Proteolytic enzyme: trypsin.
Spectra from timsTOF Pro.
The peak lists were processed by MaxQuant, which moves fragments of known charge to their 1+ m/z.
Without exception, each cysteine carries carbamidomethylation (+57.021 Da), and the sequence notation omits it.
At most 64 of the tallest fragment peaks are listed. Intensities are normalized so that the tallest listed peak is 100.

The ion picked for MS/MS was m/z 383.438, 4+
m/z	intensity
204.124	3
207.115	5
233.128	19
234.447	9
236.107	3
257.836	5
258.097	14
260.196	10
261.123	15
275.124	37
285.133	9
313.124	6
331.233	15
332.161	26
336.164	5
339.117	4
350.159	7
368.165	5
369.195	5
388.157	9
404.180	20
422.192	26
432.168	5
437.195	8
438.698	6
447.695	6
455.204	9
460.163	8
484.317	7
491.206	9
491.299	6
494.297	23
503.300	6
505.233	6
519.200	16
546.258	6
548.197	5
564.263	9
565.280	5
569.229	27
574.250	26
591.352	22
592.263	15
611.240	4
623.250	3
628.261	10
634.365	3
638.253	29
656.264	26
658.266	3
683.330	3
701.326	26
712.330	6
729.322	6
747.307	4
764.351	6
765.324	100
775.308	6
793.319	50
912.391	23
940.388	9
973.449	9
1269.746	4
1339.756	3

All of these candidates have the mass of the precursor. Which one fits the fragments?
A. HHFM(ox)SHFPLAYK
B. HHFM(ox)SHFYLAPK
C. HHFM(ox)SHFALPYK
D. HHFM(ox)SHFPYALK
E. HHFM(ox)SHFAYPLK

Best fit: D
Tally of matched b and y ions: 8 for A, 7 for B, 7 for C, 10 for D and 8 for E.

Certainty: very strong, 99%
Explained peaks: y2 = 260.20, y3 = 331.23, y4 = 494.30, y5 = 591.35, b2 = 275.12, b3 = 422.19, b4 = 569.23, b5 = 656.26, b6 = 793.32, b7 = 940.39, b3-H2O = 404.18, b4-CH4SO = 505.23, b5-CH4SO = 592.26, b5-H2O = 638.25, b6-CH4SO = 729.32, b6-H2O = 775.31, b6-H2O++ = 388.16, b8-CH4SO = 973.45, a6 = 765.32, a7 = 912.39, int(PYA) = 332.16, int(HFM(ox)) = 432.17, int(HFM(ox)S) = 519.20